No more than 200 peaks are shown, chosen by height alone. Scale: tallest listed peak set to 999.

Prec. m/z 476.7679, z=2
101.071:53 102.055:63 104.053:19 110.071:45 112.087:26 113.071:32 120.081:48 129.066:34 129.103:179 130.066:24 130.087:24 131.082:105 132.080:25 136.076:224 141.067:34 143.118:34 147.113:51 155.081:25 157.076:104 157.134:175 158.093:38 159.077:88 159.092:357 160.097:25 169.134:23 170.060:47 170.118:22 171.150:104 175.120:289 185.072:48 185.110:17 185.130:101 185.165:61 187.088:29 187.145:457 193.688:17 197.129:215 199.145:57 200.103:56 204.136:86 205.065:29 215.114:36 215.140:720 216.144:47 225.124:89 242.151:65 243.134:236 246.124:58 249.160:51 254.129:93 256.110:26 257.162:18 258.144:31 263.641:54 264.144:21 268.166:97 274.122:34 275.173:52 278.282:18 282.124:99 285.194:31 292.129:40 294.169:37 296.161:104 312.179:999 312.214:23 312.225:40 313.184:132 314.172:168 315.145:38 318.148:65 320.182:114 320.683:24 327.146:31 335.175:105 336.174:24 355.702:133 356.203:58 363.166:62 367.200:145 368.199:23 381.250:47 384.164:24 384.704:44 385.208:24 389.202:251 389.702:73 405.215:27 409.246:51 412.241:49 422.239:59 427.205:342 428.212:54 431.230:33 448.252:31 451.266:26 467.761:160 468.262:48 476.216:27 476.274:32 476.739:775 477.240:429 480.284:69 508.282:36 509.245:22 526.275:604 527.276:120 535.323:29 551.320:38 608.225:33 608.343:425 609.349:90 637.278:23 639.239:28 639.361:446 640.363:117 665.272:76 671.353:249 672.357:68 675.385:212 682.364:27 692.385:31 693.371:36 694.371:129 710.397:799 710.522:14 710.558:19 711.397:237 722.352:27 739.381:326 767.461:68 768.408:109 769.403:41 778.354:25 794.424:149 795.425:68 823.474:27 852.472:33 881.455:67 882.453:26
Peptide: ELALVDHR, 99%
Monoisotopic mass: 951.5138 Da
Share of listed intensity explained: 45%
Backbone bonds with an ion: 7 of 7
Measured neutral mass: 951.521 Da
Specificity: one end was not made by the enzyme
Residues whose order the peaks leave open: none
Annotated peaks: y1 +R at 175.120; y2 +H at 312.179; y3 +D at 427.205; y4 +V at 526.275; y4²⁺ at 263.641; y5 +L at 639.361; y5²⁺ at 320.182; y6 +A at 710.397; y6²⁺ at 355.702; y7 +L at 823.474; y7²⁺ at 412.241; b2 +EL at 243.134; b3 +A at 314.172; y1-NH3 at 158.093; y2-H2O at 294.169; y4-NH3 at 509.245; y6-H2O at 692.385; y6-NH3 at 693.371; b2-H2O at 225.124; b3-H2O at 296.161; b4-H2O at 409.246; a1 at 102.055; a2 at 215.140; p-H2O²⁺ at 467.761; int(LA-CO) at 157.134; int(LA) at 185.130; imm. H at 110.071; imm. R-NH3 at 112.087; a2 13C at 216.144; y4²⁺ 13C at 264.144; y2 13C at 313.184; y5²⁺ 13C at 320.683; y6²⁺ 13C at 356.203; y3 13C at 428.212; p-H2O²⁺ 13C at 468.262; y4 13C at 527.276; y5 13C at 640.363; y6 13C at 711.397

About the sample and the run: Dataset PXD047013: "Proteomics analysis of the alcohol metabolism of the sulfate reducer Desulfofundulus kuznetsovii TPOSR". Source organism: Desulfofundulus sp. TPOSR. The sample: strain: TPOSR (DSM 110707); genome: GCF_011393055.1; material: cells; treatment: lactate (20 mM) as electron donor; time: mid-exponential phase. For digestion, trypsin was used. The fragmentation method was HCD, and the measurements were made on Orbitrap Exploris 480.